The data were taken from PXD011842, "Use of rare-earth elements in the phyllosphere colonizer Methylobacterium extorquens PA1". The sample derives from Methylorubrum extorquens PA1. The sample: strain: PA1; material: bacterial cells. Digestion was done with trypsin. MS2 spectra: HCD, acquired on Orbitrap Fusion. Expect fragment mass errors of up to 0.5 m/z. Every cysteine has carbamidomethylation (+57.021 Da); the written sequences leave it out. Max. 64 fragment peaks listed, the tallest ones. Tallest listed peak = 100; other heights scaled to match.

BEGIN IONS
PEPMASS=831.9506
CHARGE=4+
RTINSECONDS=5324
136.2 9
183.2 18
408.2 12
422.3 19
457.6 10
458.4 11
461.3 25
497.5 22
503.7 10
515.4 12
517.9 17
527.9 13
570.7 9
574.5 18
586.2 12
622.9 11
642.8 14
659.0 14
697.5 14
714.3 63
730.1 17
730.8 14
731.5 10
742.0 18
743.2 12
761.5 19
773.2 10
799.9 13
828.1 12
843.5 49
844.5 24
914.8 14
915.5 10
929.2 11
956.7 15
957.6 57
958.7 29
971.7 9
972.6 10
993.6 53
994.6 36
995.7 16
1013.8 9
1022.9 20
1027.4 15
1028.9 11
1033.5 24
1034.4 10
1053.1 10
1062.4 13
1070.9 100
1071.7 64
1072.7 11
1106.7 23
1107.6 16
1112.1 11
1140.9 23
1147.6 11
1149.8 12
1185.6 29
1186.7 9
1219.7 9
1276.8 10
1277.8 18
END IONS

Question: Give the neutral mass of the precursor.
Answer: The neutral mass is 3323.773 Da, from (m/z − 1.00728) × 4.

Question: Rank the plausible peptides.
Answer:
  IPPHVEGLIAGTPEGGTVDAHGILPFYAGLVAR (prob. 0.99)

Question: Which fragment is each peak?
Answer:
136.2 → immonium Y
183.2 → a2
422.3 → b8^2
458.4 → y4
515.4 → y5
586.2 → y6
714.3 → y21^3
843.5 → b8
844.5 → b8 isotope
929.2 → y18^2
957.6 → y19^2
993.6 → y9
994.6 → y9 isotope
1070.9 → y21^2
1071.7 → y32^3
1106.7 → y10
1107.6 → y10 isotope
1149.8 → y23^2
1185.6 → b12 or y24^2
1219.7 → y11
1276.8 → y12

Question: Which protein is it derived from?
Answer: Histidine phosphotransferase (KEC54_08820, A0A1P8QWJ2), residues 162 to 194.

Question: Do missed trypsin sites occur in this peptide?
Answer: Zero.

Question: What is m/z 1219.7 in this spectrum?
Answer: m/z 1219.7 is assigned as y11, that is, the last 11 residues (ILPFYAGLVAR), charge 1+.

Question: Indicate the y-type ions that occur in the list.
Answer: y4, y5, y6, y9, y10, y11, y12, y18, y19, y21, y23 and y32.